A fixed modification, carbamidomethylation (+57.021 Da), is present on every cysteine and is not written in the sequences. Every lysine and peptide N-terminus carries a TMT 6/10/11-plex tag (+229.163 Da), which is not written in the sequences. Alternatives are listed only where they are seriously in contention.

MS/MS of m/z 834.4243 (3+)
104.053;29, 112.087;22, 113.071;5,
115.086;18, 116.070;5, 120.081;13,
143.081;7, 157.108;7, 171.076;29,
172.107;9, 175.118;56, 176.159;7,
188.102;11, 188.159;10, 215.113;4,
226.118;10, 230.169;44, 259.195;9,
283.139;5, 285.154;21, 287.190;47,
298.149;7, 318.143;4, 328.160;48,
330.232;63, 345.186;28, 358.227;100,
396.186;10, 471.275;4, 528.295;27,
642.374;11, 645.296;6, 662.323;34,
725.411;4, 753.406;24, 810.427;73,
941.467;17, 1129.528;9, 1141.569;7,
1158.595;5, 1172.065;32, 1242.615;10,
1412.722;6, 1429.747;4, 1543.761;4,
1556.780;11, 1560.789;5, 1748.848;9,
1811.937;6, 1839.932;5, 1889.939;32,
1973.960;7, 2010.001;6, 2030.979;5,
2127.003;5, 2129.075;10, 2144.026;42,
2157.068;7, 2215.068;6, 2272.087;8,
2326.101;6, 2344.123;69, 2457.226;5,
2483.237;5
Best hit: GAP(+15.99)GPQGMMGLTGRP(+15.99)GLP(+15.99)GFP(+15.99)GR [75%]
Peak assignments: y1 = 175.118, y3 = 345.186, y6 = 662.323, y11 = 1158.595, y14 = 1429.747, y15 = 1560.789, y17 = 1748.848, y19 = 1973.960, y20 = 2030.979, y21 = 2144.026, y22 = 2215.068, b1 = 287.190, b2 = 358.227, b3 = 471.275, b4 = 528.295, b6 = 753.406, b7 = 810.427, b8 = 941.467, b10 = 1129.528, b11 = 1242.615, b14 = 1556.780, b17 = 1839.932, b19 = 2010.001, b20 = 2157.068, y1-18 = 157.108, y2-17 = 215.113, y3-17 = 328.160, y6-17 = 645.296, y11-17 = 1141.569, y14-17 = 1412.722, y15-17 = 1543.761, y21-17 = 2127.003, a1 = 259.195, a2 = 330.232, a6 = 725.411, a17 = 1811.937, a20 = 2129.075, internal-P(+15.99)G-28 = 143.081, internal-P(+15.99)G = 171.076, internal-PQ = 226.118, internal-GPQ = 283.139, internal-P(+15.99)GF = 318.143, internal-P(+15.99)GPQ = 396.186, imm. M = 104.053, imm. R-17 = 112.087, imm. F = 120.081, intact tag = 230.169

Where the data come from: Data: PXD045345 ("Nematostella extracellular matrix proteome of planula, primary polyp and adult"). Taxon: Nematostella vectensis. Recorded for this sample: material: decellularized mesoglea (extracellular matrix). Digest: trypsin. Spectra from Q Exactive.